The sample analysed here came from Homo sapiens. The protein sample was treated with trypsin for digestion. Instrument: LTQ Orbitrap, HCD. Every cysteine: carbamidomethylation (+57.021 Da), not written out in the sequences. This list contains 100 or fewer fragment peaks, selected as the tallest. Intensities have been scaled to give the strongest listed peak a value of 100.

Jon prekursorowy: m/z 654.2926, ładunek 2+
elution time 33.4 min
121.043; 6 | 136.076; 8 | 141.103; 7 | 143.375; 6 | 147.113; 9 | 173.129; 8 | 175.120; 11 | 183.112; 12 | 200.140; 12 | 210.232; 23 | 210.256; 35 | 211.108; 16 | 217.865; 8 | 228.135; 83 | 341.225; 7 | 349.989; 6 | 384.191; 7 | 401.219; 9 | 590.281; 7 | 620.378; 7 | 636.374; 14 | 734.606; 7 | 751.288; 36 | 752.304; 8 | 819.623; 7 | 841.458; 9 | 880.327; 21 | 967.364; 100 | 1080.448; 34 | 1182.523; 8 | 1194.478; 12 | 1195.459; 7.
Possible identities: no reliable match
Observed mass: 1306.571 Da